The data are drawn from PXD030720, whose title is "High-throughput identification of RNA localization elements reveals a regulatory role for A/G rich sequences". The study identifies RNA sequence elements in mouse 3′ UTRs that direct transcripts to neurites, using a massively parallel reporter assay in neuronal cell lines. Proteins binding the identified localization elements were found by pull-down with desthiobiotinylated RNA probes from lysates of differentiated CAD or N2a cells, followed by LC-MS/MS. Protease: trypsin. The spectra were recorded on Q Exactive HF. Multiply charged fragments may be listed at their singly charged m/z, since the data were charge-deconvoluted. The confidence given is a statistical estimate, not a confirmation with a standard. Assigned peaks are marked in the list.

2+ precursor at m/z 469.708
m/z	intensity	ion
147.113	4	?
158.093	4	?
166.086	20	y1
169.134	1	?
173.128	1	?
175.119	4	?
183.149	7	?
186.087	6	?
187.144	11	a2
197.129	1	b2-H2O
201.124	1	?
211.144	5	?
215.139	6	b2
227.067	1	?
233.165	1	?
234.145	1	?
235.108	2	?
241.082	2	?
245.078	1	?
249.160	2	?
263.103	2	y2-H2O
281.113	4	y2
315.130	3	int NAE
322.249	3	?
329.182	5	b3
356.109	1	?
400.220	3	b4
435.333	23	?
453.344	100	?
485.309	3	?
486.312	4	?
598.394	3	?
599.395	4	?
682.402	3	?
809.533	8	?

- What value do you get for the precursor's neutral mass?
  Computed: 937.401 Da. Method: (m/z − 1.00728) × 2.

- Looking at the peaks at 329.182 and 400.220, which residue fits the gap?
  The spacing comes out at 71.038. That corresponds to alanine (A), residue mass 71.037.

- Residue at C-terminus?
  Phenylalanine (F)

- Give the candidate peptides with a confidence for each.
  TLNAEEDF - 0.99

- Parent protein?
  Threonine--tRNA ligase 2, cytoplasmic (Tars3, Q8BLY2), residues 783 to 790.

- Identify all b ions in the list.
  b2, b3 and b4.

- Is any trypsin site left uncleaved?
  No, none.

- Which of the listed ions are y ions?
  y1 and y2.